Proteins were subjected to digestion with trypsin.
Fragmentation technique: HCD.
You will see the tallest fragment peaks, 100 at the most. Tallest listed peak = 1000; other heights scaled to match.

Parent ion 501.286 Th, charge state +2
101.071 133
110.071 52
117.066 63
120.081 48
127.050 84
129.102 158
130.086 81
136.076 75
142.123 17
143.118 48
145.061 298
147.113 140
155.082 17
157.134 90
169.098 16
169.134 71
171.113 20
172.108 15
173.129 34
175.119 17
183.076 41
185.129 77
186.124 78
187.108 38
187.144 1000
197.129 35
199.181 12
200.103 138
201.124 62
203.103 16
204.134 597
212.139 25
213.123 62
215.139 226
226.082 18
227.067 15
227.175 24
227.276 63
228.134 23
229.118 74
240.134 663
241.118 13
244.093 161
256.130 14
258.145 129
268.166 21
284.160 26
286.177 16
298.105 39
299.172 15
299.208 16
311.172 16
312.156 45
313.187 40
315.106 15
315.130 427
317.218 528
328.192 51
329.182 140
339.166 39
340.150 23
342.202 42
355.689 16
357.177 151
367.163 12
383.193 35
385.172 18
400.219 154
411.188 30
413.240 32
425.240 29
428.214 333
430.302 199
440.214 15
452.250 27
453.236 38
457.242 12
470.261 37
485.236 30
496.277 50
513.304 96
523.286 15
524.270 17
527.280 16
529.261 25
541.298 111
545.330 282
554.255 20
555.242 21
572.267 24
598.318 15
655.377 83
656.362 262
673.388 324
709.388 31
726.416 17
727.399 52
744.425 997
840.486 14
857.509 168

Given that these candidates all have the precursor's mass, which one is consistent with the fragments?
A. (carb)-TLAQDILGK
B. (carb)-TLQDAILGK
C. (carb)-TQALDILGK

Candidate A.

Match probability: 85%
Annotation: 101.071 imm(Q), 117.066 a1, 129.102 y1-H2O, 130.086 y1-NH3, 143.118 internal LG-CO, 145.061 b1, 147.113 y1, 157.134 internal LA-CO, 171.113 internal LG, 172.108 internal AQ-CO, 185.129 internal LA, 186.124 y2-H2O, 187.108 y2-NH3, 199.181 internal IL-CO, 200.103 internal AQ, 201.124 internal DI-CO, 204.134 y2, 227.175 internal IL, 229.118 internal DI, 240.134 b2-H2O, 244.093 internal QD, 258.145 b2, 299.208 y3-H2O, 311.172 b3-H2O, 313.187 internal LAQ, 315.130 internal AQD, 317.218 y3, 328.192 y6-H2O++, 329.182 b3, 342.202 internal DIL, 357.177 internal QDI, 428.214 internal LAQD, 430.302 y4, 440.214 b4-NH3, 457.242 b4, 470.261 internal QDIL, 545.330 y5, 554.255 b5-H2O, 555.242 b5-NH3, 572.267 b5, 655.377 y6-H2O, 656.362 y6-NH3, 673.388 y6, 726.416 y7-H2O, 727.399 y7-NH3, 744.425 y7, 840.486 y8-NH3, 857.509 y8